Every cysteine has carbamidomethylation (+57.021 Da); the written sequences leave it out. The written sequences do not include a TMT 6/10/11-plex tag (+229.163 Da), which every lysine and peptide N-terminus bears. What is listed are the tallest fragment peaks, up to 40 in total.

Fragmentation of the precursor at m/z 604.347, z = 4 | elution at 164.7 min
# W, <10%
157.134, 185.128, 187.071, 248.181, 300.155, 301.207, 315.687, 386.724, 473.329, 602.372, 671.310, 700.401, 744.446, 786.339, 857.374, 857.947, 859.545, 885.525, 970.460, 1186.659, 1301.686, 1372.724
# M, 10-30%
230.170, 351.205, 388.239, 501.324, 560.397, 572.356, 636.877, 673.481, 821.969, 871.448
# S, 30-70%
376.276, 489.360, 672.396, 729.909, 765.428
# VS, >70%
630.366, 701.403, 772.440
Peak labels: {"376.276": "y1 +K", "489.360": "y2 +I", "560.397": "y3 +A", "673.481": "y4 +L", "859.545": "y6 +GE", "572.356": "y8^2 +QR", "636.877": "y9^2 +E", "672.396": "y10^2 +A", "729.909": "y11^2 +D", "765.428": "y12^2 +A", "821.969": "y13^2 +I", "301.207": "b1 +A", "388.239": "b2 +S", "501.324": "b3 +L", "630.366": "b4 +E", "701.403": "b5 +A", "772.440": "b6 +A", "885.525": "b7 +I", "871.448": "b15^2", "473.329": "a3", "602.372": "a4", "744.446": "a6", "157.134": "internal-AI-CO", "185.128": "internal-AI", "187.071": "internal-AD", "300.155": "internal-IAD", "230.170": "intact tag"}
Potential peptides:
#1 ASLEAAIADAEQRGELAIK (confidence 0.99)
Molecular formula: C99[13C]8H182N26[15N]2O34 | Bond coverage: 16 of 18 | Source protein: Keratin, type II cytoskeletal 8 (KRT8, P05787) | Precursor neutral mass: 2413.359 Da

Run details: Organism(s): Homo sapiens. The sample: material: lung tissue; clinical group: never-smoker lung adenocarcinoma without EGFR or ALK alteration; extract: tryptic peptides, high-pH reversed-phase fraction, global proteome; fraction: 11. Proteins were subjected to digestion with trypsin. Measured on Q Exactive (HCD).